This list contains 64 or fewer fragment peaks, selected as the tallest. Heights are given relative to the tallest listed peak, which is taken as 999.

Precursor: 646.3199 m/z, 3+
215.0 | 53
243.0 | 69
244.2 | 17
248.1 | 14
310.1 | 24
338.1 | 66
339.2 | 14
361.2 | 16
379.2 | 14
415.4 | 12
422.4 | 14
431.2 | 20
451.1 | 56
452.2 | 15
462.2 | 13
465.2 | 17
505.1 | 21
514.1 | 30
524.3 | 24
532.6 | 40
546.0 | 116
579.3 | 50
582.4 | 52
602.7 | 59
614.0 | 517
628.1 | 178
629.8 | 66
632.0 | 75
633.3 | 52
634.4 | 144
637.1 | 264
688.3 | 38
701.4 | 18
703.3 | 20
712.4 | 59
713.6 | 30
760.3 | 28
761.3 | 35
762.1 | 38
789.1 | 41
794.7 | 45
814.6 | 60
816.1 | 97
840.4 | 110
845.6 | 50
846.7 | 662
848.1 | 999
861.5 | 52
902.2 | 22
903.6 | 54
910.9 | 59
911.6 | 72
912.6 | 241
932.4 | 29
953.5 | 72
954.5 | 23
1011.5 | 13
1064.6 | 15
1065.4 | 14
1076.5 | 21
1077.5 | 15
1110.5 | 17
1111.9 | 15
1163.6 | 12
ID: IEGDM[+15.9949]IVC[+57.0215]AAYAHELPK[+4.0251] (prob. 99%)
Modifications: oxidation on M5, carbamidomethylation on C8 and a SILAC label on K17
Elemental formula: C84H129[2H]4N21O27S2
Calculated mass: 1935.9372 Da
Precursor mass error: +0.3 ppm
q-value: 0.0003
Organism: Homo sapiens
Precursor neutral mass: 1935.938 Da
Order taken from the database: G3-D4, C8-A9, Y11-E14, P16-K17
Interpreted peaks: [(243.0, "b(2)+"), (582.4, "y(10)++"), (632.0, "y(11)++"), (688.3, "y(12)++"), (762.1, "y(13)++"), (789.1, "b(14)++"), (845.6, "b(15)++"), (848.1, "y(15)++"), (861.5, "y(7)+"), (912.6, "y(16)++"), (932.4, "y(8)+"), (1076.5, "b(10)+"), (1077.5, "b(10)+ M+1"), (1163.6, "y(10)+")]

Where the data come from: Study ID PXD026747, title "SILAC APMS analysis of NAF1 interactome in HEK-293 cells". Sampled organism(s): Homo sapiens. The sample: strain: Flp-In T-REx 293; material: cells; time: 3 h induction. Digested with trypsin. The instrument in this experiment was LTQ Orbitrap Elite. MS2 resolution: low (0.5 m/z tolerance).